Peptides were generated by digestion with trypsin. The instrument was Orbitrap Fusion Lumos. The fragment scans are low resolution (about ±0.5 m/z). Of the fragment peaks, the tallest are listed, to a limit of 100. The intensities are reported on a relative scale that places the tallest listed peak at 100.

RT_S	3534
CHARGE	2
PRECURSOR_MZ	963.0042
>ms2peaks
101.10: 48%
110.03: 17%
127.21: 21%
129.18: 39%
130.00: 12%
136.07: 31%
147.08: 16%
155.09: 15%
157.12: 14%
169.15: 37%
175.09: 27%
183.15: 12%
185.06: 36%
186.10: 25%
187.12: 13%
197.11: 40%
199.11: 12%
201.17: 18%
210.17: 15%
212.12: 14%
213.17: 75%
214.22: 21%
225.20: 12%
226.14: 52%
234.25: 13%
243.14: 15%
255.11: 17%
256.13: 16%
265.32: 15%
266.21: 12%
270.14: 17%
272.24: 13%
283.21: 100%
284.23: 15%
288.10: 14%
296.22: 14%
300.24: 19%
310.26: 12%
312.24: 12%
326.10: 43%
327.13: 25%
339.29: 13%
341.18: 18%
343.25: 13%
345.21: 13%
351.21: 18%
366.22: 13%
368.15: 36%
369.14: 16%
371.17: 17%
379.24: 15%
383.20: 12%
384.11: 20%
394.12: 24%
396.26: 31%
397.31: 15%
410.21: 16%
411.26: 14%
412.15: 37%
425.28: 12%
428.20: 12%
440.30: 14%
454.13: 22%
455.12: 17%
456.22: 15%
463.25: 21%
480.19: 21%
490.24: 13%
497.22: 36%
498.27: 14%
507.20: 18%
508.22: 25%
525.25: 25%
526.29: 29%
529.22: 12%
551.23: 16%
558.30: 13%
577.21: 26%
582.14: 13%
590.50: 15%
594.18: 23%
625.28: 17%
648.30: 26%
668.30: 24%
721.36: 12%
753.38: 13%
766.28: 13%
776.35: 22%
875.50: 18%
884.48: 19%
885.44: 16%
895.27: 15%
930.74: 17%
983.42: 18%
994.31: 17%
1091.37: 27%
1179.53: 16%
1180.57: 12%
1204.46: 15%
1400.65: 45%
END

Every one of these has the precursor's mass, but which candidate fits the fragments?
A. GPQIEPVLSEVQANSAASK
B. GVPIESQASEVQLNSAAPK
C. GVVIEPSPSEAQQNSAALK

A, i.e. GPQIEPVLSEVQANSAASK. Matched b and y ions by option: 15 for A, 4 for B and 7 for C.

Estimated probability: 99%
What each peak is: 147.08 y_1 +K, 234.25 y_2 +S, 463.25 y_5 +SAA, 577.21 y_6 +N, 648.30 y_7 +A, 776.35 y_8 +Q, 875.50 y_9 +V, 1091.37 y_11 +SE, 1204.46 y_12 +L, 1400.65 y_14 +PV, 155.09 b_2 +GP, 283.21 b_3 +Q, 396.26 b_4 +I, 525.25 b_5 +E, 721.36 b_7 +PV, 129.18 y_1-H2O, 288.10 y_3-NH3, 379.24 b_4-NH3, 507.20 b_5-H2O, 508.22 b_5-NH3, 255.11 a_3, 368.15 a_4, 497.22 a_5